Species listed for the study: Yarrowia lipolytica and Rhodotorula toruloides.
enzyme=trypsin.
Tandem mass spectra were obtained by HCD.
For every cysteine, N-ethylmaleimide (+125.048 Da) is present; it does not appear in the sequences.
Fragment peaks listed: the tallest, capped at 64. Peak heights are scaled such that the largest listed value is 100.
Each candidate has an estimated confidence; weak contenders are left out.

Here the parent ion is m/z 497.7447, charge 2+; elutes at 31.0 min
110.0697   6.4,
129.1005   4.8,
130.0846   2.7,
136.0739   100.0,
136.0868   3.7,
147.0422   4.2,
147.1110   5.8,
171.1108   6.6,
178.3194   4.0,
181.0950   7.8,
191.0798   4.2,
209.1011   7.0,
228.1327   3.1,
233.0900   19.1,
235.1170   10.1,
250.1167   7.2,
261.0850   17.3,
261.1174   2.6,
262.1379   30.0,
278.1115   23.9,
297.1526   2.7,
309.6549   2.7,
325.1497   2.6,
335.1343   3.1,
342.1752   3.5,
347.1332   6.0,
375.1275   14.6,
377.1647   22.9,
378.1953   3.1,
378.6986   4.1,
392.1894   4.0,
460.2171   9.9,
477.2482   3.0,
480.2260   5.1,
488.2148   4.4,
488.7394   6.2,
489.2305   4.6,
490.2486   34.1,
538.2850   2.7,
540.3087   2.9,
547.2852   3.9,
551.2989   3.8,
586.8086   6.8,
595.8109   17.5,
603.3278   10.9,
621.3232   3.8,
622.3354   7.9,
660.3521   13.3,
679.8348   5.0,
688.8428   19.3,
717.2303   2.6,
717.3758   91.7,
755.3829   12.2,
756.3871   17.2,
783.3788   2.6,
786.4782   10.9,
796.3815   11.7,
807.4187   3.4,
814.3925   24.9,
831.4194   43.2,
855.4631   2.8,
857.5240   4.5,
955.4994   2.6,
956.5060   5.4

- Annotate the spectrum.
  147.11	y1 +K
262.14	y2 +D
377.16	y3 +D
490.25	y4 +I
603.33	y5 +I
660.35	y6 +G
717.38	y7 +G
831.42	y8 +N
278.11	b2 +YN
335.13	b3 +G
129.10	y1-18
130.08	y1-17
814.39	y8-17
261.09	b2-17
375.13	b4-17
488.21	b5-17
250.12	a2
488.74	prec-18(2+)
489.23	prec-17(2+)
171.11	internal GI
228.13	internal GGI
342.18	internal NGGI
136.07	Imm-Y

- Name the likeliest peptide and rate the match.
  YNGGIIDDK (high)